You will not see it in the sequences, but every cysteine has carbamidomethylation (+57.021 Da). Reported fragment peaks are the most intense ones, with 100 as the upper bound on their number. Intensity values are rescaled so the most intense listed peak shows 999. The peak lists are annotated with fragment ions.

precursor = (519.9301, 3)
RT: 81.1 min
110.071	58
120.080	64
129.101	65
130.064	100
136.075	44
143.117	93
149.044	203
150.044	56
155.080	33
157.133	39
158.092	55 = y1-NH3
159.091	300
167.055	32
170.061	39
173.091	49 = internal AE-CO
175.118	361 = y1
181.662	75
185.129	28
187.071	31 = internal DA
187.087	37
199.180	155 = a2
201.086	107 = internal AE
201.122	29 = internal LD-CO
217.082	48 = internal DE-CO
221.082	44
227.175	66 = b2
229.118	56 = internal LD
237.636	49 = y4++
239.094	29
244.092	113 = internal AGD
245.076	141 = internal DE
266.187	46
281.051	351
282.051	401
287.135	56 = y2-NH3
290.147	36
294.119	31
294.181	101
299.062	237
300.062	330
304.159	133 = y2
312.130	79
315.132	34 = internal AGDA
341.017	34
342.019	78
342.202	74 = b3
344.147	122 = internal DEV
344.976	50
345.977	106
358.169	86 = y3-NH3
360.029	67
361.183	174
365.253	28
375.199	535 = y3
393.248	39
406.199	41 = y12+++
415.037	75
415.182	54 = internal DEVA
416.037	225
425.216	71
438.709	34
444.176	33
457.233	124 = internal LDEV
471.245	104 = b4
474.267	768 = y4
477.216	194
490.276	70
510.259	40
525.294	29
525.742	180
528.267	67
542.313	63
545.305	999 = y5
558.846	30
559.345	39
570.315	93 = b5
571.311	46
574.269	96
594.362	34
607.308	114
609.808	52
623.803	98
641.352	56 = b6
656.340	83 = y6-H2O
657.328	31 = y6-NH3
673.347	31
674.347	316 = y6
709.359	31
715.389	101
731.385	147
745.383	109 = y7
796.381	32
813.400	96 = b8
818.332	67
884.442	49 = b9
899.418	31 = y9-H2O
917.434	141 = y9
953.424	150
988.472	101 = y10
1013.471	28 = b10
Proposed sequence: LLDEVAGDAEAVAER (confidence 0.99)
Theoretical neutral mass: 1556.7682 Da | Error: +0.2 ppm | Backbone bonds with an ion: 12 of 14 | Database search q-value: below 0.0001 | Taxon: Mycobacterium tuberculosis | Order not fixed by the main ion series: G7-D8
Another precursor seems to contribute: SSHIGYGHNPPVVWAIADR, charge 4, m/z 519.77; its peaks: y2 290.147, b3 312.130, y3 361.183, b4 425.216, y6 731.385, b9 953.424

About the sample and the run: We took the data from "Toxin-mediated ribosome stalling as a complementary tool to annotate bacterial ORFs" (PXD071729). The sample was obtained from Mycobacterium tuberculosis H37Rv. Digestion enzyme: trypsin. Run on Orbitrap Eclipse.